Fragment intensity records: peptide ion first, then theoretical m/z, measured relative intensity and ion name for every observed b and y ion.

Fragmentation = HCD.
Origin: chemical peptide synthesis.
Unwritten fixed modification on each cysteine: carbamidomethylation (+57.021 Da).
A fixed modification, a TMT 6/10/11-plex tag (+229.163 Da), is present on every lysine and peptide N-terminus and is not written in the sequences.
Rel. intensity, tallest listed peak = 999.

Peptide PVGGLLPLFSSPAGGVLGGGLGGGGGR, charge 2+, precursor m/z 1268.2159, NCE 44
(175.119, 90) [y1+] (232.140, 10) [y2+] (289.162, 10) [y3+] (327.223, 40) [b1+] (346.183, 30) [y4+] (403.205, 40) [y5+] (426.291, 270) [b2+] (460.226, 80) [y6+] (483.313, 310) [b3+] (540.334, 999) [b4+]
(573.310, 30) [y7+] (630.332, 60) [y8+] (653.418, 799) [b5+] (687.353, 60) [y9+] (744.375, 110) [y10+] (766.502, 420) [b6+] (857.459, 80) [y11+] (863.555, 20) [b7+] (956.527, 30) [y12+] (976.639, 60) [b8+]
(1013.549, 40) [y13+] (1070.570, 90) [y14+] (1123.708, 20) [b9+] (1141.607, 30) [y15+] (1238.660, 200) [y16+] (1297.772, 10) [b11+] (1325.692, 70) [y17+] (1412.724, 100) [y18+] (1559.792, 50) [y19+] (1672.877, 20) [y20+]
(1769.929, 150) [y21+] (1883.013, 20) [y22+]

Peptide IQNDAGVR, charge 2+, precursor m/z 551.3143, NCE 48
(175.119, 999) [y1+] (274.187, 40) [y2+] (331.209, 100) [y3+] (343.254, 300) [b1+] (402.246, 879) [y4+] (471.313, 220) [b2+] (585.356, 70) [b3+] (700.383, 539) [b4+] (759.374, 50) [y7+] (771.420, 120) [b5+]
(828.441, 170) [b6+]

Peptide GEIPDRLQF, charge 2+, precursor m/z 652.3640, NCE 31
(166.086, 70) [y1+] (287.192, 100) [b1+] (294.145, 80) [y2+] (416.234, 569) [b2+] (449.253, 529) [b6++] (505.795, 160) [b7++] (529.318, 999) [b3+] (563.330, 859) [y4+] (569.825, 589) [b8++] (741.398, 789) [b5+]
(775.410, 569) [y6+] (888.494, 579) [y7+] (1017.536, 110) [y8+]

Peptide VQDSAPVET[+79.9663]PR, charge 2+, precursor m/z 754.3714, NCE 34
(175.119, 110) [y1+] (272.172, 999) [y2+] (329.239, 120) [b1+] (457.297, 70) [b2+] (572.324, 250) [b3+] (659.356, 80) [b4+] (730.393, 240) [b5+] (778.349, 10) [y6+] (827.446, 10) [b6+] (926.514, 80) [b7+]
(936.419, 20) [y8+] (1055.557, 60) [b8+]

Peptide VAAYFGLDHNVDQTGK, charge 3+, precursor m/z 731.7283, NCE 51
(329.239, 579) [b1+] (376.276, 220) [y1+] (400.276, 859) [b2+] (433.297, 190) [y2+] (471.313, 999) [b3+] (534.345, 110) [y3+] (634.376, 539) [b4+] (662.403, 40) [y4+] (777.430, 30) [y5+] (781.445, 110) [b5+]
(838.466, 160) [b6+] (951.550, 30) [b7+] (1066.577, 60) [b8+]

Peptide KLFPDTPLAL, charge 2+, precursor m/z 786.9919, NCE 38
(132.102, 20) [y1+] (203.139, 50) [y2+] (316.223, 20) [y3+] (413.276, 100) [y4+] (514.324, 10) [y5+] (530.334, 999) [b5++] (580.858, 470) [b6++] (587.428, 130) [b1+] (629.384, 240) [b7++] (685.926, 250) [b8++]
(700.512, 90) [b2+] (721.445, 70) [b9++] (847.581, 140) [b3+] (1059.660, 120) [b5+] (1160.708, 70) [b6+]

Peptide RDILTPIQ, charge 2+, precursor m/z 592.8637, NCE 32
(147.076, 799) [y1+] (260.160, 100) [y2+] (357.213, 619) [y3+] (364.237, 60) [b4++] (386.271, 40) [b1+] (414.761, 360) [b5++] (458.261, 130) [y4+] (463.287, 410) [b6++] (501.298, 190) [b2+] (519.829, 999) [b7++]
(571.345, 190) [y5+] (614.382, 50) [b3+] (684.429, 30) [y6+] (727.466, 140) [b4+] (828.514, 340) [b5+] (925.567, 10) [b6+] (1038.651, 240) [b7+]

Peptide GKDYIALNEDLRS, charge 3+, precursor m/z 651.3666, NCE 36
(262.151, 20) [y2+] (375.235, 999) [y3+] (380.242, 40) [b3++] (461.774, 110) [b4++] (490.262, 40) [y4+] (518.316, 200) [b5++] (553.834, 290) [b6++] (610.376, 150) [b7++] (619.305, 10) [y5+] (667.398, 140) [b8++]
(731.919, 90) [b9++] (733.348, 40) [y6+] (789.432, 879) [b10++] (845.974, 30) [b11++] (846.432, 70) [y7+] (917.469, 70) [y8+] (1030.553, 20) [y9+] (1035.624, 20) [b5+] (1193.616, 20) [y10+]

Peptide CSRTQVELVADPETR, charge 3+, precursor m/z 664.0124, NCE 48
(175.119, 509) [y1+] (276.167, 829) [y2+] (317.171, 40) [b3++] (367.694, 30) [b4++] (390.201, 90) [b1+] (431.724, 60) [b5++] (477.233, 50) [b2+] (481.258, 50) [b6++] (502.262, 999) [y4+] (545.779, 500) [b7++]
(602.321, 170) [b8++] (651.856, 60) [b9++] (687.374, 70) [b10++] (734.382, 50) [b4+] (744.888, 90) [b11++] (787.394, 20) [y7+] (1090.551, 90) [b7+]

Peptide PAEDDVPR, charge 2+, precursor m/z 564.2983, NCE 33
(175.119, 270) [y1+] (272.172, 190) [y2+] (371.240, 879) [y3+] (398.260, 30) [b2+] (486.267, 280) [y4+] (527.303, 70) [b3+] (601.294, 20) [y5+] (642.330, 280) [b4+] (757.357, 999) [b5+] (856.425, 250) [b6+]

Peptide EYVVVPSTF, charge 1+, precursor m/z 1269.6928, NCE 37
(267.134, 20) [y2+] (359.213, 280) [b1+] (451.219, 20) [y4+] (522.276, 669) [b2+] (621.345, 999) [b3+] (720.413, 659) [b4+] (819.481, 100) [b5+]

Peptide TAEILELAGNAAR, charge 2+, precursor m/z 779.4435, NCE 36
(175.119, 729) [y1+] (246.156, 90) [y2+] (317.193, 190) [y3+] (331.218, 589) [b1+] (402.255, 390) [b2+] (431.236, 60) [y4+] (488.258, 170) [y5+] (531.298, 999) [b3+] (559.295, 220) [y6+] (644.382, 639) [b4+]
(672.379, 490) [y7+] (757.466, 569) [b5+] (801.421, 290) [y8+] (886.508, 699) [b6+] (914.505, 330) [y9+] (999.592, 230) [b7+] (1027.589, 270) [y10+] (1070.630, 130) [b8+] (1127.651, 50) [b9+] (1156.632, 130) [y11+]
(1227.669, 200) [y12+] (1241.694, 30) [b10+] (1312.731, 30) [b11+]

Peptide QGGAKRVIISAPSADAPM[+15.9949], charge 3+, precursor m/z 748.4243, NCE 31
(166.053, 110) [y1+] (263.106, 999) [y2+] (334.143, 60) [y3+] (358.229, 10) [b1+] (634.914, 20) [b8++] (691.456, 30) [b9++] (734.972, 40) [b10++] (770.490, 90) [b11++] (862.533, 50) [b13++] (898.051, 50) [b14++]
(955.565, 779) [b15++] (991.083, 380) [b16++]